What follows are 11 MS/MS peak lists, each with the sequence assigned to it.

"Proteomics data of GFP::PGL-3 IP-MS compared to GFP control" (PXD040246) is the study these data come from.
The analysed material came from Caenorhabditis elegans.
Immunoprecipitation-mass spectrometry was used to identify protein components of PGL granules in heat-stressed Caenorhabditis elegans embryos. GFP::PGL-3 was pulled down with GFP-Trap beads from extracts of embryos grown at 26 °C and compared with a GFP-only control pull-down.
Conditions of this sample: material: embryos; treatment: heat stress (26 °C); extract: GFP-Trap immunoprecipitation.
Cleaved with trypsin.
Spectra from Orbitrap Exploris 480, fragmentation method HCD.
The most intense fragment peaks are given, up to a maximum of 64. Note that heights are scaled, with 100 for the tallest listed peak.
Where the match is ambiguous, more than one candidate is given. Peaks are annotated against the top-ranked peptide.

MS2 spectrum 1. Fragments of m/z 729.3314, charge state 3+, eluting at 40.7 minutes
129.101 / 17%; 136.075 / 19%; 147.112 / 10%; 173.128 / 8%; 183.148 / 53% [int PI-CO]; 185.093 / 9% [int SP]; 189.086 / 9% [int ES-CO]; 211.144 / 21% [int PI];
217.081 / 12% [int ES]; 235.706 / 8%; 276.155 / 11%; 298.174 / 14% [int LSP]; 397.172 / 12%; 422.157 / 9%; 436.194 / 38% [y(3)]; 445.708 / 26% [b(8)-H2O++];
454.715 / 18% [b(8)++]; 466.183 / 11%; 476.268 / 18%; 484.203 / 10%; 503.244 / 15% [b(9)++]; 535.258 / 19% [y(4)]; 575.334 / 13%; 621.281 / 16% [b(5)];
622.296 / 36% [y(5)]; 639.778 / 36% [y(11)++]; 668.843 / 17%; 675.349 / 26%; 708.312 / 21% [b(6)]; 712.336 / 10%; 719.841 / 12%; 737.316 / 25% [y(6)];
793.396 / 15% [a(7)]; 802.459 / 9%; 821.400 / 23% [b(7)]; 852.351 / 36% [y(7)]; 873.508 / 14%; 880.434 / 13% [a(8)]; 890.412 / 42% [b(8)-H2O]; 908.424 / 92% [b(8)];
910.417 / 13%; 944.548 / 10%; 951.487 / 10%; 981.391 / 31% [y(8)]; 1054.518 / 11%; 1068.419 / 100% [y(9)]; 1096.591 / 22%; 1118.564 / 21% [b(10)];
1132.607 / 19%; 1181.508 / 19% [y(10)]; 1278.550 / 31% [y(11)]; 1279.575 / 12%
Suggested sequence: RFGMESLSPISEDDSVTC[Carbamidomethyl]R
Confidence in the match: high
Precursor mass error: -2.6 ppm; Taxon: Caenorhabditis elegans

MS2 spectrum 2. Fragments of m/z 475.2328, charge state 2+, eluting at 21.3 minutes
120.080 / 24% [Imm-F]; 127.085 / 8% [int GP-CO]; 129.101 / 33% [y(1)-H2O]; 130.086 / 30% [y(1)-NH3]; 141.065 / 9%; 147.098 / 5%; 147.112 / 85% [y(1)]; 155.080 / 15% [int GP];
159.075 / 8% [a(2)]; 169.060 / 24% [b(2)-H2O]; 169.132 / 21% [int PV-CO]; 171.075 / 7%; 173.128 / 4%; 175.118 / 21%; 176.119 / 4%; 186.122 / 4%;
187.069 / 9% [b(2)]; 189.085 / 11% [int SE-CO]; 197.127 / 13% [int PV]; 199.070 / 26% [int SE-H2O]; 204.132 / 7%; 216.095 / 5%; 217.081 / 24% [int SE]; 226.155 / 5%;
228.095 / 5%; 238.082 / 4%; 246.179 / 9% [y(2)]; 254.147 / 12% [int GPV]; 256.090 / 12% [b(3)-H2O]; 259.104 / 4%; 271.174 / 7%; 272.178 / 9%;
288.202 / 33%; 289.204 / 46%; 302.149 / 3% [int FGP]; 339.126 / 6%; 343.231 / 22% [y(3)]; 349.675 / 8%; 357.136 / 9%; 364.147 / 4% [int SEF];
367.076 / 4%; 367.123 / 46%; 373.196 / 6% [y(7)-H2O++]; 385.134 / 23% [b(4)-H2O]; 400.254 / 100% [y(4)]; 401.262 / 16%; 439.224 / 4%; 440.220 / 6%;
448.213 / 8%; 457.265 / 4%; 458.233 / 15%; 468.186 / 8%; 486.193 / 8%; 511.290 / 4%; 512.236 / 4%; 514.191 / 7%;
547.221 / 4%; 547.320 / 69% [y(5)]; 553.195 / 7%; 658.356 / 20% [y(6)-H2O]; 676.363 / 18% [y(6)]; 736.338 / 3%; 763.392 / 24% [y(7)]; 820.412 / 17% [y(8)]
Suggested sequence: EGSEFGPVK
Confidence in the match: high
Precursor mass error: -4.4 ppm; Taxon: Caenorhabditis elegans

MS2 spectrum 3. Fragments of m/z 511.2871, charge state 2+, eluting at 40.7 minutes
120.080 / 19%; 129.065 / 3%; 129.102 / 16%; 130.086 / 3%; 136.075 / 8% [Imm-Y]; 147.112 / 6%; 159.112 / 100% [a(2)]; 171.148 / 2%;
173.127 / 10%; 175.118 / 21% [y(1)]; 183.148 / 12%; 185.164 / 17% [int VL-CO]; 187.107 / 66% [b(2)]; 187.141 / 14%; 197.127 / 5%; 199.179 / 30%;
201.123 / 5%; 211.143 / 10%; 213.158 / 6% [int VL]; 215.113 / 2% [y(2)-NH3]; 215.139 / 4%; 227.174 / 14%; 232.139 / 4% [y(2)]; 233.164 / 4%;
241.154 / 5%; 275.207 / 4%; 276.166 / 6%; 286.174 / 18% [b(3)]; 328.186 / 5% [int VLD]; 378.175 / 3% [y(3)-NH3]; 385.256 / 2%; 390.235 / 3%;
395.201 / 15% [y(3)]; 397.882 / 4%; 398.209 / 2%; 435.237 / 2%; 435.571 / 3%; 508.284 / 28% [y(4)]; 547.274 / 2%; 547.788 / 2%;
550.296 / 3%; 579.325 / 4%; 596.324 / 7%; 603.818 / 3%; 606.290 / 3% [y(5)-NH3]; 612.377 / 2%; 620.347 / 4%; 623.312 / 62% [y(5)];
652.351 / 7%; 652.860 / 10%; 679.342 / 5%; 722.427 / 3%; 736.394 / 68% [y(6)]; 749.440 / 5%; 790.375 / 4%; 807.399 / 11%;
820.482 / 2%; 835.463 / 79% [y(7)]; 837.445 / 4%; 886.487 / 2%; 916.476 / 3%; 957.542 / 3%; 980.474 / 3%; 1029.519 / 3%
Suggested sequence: SVVLDLYGR
Confidence in the match: high
Precursor mass error: -0.7 ppm; Taxon: Caenorhabditis elegans

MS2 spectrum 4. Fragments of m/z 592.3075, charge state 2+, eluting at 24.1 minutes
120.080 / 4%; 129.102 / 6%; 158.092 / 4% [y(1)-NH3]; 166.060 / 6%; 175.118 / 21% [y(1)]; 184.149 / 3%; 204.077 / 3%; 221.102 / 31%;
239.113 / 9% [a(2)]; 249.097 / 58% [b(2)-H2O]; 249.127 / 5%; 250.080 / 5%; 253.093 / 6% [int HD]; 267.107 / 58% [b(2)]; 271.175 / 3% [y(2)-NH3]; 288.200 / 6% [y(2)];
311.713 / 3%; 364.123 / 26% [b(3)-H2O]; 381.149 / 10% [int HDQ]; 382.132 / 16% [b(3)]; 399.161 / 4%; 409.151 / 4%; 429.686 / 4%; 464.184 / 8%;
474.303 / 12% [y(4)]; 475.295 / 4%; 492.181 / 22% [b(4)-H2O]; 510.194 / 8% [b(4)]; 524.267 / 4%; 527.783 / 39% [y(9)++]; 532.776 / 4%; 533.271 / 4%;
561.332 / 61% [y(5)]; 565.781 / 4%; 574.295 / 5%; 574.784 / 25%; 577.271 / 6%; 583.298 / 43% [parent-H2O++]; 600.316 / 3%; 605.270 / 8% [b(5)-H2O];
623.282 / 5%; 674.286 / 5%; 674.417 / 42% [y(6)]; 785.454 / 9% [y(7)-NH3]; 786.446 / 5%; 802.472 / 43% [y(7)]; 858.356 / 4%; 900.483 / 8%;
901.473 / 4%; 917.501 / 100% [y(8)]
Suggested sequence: EHDQISSVLR
Confidence in the match: high
Precursor mass error: +1.0 ppm; Taxon: Caenorhabditis elegans

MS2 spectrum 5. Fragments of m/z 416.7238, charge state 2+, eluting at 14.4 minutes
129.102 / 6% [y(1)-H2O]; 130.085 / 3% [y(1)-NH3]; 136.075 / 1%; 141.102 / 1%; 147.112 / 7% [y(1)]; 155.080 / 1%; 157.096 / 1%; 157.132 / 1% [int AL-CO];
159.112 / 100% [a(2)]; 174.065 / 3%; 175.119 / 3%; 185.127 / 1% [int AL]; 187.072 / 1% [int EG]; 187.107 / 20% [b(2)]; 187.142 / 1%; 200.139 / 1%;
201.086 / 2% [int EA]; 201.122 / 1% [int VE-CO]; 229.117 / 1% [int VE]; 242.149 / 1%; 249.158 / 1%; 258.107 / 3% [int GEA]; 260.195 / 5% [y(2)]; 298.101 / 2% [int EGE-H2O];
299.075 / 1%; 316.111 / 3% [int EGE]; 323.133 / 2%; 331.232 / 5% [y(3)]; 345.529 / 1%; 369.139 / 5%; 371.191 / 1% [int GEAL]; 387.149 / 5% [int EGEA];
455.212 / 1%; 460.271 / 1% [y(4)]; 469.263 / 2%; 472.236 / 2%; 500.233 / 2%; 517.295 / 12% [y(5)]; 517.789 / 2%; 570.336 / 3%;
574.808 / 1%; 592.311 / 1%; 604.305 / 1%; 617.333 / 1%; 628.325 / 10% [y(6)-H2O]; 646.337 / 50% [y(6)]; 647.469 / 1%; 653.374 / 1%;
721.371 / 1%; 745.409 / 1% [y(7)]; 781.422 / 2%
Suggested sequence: SVEGEALK
Confidence in the match: high
Precursor mass error: -0.9 ppm; Taxon: Caenorhabditis elegans

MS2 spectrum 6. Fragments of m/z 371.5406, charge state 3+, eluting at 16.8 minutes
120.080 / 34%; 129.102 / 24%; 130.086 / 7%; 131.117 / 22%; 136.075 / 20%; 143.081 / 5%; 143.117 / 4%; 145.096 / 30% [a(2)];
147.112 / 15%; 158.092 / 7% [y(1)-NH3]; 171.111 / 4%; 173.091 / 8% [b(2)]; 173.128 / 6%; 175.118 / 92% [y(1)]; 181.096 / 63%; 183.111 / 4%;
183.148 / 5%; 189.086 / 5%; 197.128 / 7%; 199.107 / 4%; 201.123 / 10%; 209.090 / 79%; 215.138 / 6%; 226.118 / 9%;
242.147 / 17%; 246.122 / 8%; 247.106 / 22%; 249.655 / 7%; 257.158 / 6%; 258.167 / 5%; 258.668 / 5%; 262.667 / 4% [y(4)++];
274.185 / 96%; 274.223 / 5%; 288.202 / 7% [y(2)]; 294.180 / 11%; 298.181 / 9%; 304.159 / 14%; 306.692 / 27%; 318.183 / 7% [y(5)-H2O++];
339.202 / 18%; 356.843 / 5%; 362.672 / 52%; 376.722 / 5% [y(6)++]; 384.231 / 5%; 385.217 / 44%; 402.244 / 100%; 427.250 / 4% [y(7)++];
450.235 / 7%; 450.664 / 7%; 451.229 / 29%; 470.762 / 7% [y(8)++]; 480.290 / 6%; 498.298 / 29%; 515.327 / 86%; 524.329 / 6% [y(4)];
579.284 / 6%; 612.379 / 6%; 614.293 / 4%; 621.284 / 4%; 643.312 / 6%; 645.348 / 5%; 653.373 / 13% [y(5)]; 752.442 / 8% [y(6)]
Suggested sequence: TASTVEHVIR
Confidence in the match: high
Precursor mass error: +1.3 ppm; Taxon: Caenorhabditis elegans

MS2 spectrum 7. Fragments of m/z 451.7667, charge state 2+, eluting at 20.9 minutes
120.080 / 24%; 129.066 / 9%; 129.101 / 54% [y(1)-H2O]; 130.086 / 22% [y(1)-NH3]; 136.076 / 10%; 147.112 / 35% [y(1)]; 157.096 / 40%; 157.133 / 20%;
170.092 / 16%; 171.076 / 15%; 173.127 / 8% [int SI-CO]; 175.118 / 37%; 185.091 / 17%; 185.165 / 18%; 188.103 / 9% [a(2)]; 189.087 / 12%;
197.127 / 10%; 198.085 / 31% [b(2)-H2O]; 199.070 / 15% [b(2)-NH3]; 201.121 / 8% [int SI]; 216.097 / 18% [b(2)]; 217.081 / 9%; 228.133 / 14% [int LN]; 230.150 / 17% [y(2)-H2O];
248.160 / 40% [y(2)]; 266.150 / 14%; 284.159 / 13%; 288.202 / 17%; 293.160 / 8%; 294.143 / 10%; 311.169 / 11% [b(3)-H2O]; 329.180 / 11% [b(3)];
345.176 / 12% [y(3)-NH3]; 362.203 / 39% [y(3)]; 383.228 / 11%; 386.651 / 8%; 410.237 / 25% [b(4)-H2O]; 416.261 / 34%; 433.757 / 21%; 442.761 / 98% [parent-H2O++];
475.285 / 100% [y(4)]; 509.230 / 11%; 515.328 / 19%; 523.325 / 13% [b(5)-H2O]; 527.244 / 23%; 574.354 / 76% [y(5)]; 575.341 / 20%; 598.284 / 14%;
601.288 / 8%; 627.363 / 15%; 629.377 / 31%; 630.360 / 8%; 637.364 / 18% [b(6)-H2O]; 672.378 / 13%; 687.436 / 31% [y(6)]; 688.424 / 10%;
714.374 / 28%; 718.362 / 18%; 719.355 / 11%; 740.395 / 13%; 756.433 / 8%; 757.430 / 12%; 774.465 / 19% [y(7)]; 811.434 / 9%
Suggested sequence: QSIVLNTK
Confidence in the match: high
Precursor mass error: -4.9 ppm; Taxon: Caenorhabditis elegans

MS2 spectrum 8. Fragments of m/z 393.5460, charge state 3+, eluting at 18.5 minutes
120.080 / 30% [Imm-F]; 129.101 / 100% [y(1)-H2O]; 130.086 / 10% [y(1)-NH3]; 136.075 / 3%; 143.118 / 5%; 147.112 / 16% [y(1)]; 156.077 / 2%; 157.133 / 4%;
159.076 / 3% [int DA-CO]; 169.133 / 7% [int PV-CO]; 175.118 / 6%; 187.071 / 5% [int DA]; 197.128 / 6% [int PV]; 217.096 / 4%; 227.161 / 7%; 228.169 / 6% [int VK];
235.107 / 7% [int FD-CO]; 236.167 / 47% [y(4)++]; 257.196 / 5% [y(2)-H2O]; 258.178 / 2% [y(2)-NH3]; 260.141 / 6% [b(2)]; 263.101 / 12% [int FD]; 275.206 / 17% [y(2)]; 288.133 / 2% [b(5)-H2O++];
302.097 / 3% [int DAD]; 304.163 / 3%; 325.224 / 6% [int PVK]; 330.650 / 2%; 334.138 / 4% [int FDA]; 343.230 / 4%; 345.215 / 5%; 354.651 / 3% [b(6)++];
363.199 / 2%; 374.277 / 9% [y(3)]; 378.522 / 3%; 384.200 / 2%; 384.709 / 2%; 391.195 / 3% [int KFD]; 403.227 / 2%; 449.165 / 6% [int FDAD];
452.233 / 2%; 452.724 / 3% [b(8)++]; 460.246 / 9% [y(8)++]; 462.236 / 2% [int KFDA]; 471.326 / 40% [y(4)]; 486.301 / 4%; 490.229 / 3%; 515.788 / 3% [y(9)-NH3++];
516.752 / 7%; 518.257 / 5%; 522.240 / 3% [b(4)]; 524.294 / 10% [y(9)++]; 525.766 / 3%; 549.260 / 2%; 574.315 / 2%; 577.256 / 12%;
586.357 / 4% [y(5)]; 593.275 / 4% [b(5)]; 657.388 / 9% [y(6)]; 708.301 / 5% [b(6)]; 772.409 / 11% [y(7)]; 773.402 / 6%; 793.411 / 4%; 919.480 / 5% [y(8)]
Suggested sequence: MKFDADPVKK
Confidence in the match: high
Precursor mass error: -0.3 ppm

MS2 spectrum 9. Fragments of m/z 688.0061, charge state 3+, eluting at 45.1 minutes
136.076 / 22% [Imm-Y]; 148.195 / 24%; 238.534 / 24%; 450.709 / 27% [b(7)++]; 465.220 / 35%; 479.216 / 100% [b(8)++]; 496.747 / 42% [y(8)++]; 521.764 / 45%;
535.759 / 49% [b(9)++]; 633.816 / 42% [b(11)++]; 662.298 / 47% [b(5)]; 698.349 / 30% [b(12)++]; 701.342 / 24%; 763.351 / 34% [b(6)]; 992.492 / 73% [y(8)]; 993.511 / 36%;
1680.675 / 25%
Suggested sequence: RFGWDTHGLPVEYEIDK
Confidence in the match: fairly high
Precursor mass error: +0.4 ppm; Taxon: Caenorhabditis elegans

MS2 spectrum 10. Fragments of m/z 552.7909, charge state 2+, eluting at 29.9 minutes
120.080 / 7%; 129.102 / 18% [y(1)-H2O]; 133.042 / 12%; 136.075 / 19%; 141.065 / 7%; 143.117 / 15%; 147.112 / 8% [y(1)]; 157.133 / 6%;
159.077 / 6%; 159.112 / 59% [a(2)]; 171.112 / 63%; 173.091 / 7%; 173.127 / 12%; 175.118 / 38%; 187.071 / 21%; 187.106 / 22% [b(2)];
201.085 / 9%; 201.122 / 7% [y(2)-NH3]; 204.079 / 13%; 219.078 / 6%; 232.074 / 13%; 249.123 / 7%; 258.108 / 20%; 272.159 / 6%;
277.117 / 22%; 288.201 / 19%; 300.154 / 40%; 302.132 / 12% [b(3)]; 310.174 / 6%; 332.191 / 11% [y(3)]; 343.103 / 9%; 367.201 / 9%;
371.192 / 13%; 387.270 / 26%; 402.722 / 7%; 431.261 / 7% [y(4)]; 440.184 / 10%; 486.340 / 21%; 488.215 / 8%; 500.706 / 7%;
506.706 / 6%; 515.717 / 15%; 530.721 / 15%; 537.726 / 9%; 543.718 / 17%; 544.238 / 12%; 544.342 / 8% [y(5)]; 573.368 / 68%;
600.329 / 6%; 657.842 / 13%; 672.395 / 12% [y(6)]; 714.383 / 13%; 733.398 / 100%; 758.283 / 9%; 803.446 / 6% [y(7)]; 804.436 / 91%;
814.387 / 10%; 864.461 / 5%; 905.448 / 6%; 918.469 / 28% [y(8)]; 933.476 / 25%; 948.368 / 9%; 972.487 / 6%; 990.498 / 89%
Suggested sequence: SVDMQLVNAK
Confidence in the match: fairly high
Precursor mass error: +2.5 ppm

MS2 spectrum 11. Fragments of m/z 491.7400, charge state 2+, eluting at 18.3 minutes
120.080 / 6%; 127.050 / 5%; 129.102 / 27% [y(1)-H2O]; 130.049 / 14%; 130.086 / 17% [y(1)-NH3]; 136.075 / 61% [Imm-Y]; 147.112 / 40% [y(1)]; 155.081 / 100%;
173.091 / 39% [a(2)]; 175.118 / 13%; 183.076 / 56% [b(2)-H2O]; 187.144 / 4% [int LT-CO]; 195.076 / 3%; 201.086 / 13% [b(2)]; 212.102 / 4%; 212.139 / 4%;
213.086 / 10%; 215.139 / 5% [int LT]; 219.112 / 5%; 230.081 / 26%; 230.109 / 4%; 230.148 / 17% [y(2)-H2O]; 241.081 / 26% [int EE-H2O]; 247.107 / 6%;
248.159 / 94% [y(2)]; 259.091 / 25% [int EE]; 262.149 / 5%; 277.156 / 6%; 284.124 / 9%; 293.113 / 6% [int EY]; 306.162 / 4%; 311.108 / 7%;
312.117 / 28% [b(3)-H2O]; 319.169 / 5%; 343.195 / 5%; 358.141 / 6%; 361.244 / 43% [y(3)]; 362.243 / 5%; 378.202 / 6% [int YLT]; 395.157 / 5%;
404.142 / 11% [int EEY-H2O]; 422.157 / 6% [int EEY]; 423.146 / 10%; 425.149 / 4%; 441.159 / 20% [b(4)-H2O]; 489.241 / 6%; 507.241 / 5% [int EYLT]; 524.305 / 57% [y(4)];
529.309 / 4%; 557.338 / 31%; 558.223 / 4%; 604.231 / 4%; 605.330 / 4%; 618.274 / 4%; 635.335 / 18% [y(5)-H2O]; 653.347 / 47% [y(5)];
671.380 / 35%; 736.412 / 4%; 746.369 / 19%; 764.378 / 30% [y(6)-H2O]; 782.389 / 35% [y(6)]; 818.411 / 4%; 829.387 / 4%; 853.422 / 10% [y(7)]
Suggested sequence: EAEEYLTK
Confidence in the match: high
Precursor mass error: -0.0 ppm; Taxon: Caenorhabditis elegans